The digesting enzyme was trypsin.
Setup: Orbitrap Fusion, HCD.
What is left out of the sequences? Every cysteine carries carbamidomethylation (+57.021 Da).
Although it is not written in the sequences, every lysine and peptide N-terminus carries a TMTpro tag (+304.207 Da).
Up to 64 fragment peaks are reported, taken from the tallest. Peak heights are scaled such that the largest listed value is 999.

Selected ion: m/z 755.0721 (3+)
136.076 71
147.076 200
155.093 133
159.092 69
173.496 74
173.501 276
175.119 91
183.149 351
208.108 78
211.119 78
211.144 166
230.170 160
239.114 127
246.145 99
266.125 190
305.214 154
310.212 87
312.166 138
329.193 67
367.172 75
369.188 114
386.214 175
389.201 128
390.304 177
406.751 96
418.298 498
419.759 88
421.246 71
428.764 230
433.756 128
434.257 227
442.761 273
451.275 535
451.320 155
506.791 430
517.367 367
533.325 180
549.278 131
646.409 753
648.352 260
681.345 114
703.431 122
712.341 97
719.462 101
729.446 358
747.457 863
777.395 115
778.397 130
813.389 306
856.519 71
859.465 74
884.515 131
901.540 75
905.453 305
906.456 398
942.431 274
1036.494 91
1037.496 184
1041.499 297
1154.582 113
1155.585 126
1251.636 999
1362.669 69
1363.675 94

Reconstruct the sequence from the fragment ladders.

For precursor m/z 755.0721 and charge 3+: neutral mass 2262.194 Da.

y series, reading in from the C-terminus, initial value water plus a proton (19.018):
y1 175.119: +156.101 = R
y3 329.193: +154.074 = perhaps G + P (order unknown)
y4 386.214: +57.021 = G
y5 549.278: +163.064 = Y
y6 712.341: +163.063 = Y
y7 813.389: +101.048 = T
y8 942.431: +129.042 = E
y9 1041.499: +99.068 = V
y10 1154.582: +113.083 = L/I
y11 1251.636: +97.054 = P
Delta mass, final y ion to intact peptide (MH+): 1011.57 = a gap that this step does not resolve

b ions, from the N-terminus, starting at a proton (1.007):
b1 418.298: +417.291 = L/I with the terminal +304.21
b2 517.367: +99.069 = V
b3 646.409: +129.042 = E
b4 747.457: +101.048 = T
b5 884.515: +137.058 = H

Given the precursor mass, the b ion at 884.515 and the y ion at 1251.636 break bonds that are 128.06 apart: Q

From these steps alone: LVETHQPLVETYYG[gap 154.074]R. Leu and Ile weigh the same, so both are written L.

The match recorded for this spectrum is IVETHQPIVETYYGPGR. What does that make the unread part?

- PG: calculated 154.074, observed 154.074
Total: 2262.197 Da calculated, 2262.194 Da from the precursor.

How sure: 0.99
Fragment ions: y1 175.119; y3 329.193; y4 386.214; y5 549.278; y6 712.341; y7 813.389; y8 942.431; y9 1041.499; y10 1154.582; y11 1251.636; b1 418.298; b2 517.367; b3 646.409; b4 747.457; b5 884.515; b5 2+ 442.761; b6 2+ 506.791; y3-NH3 312.166; y4-NH3 369.188; y12-NH3 1362.669; y12-H2O 2+ 681.345; b4-H2O 729.446; b5-H2O 2+ 433.756; a1 390.304; a4 719.462; a5 856.519; PI-CO internal 183.149; TH-CO internal 211.119; PI internal 211.144; TH internal 239.114; HQ internal 266.125; PIV internal 310.212; THQ internal 367.172; Y immonium 136.076; cleaved tag 305.214; y10 M+1 1155.585; y12-NH3 M+1 1363.675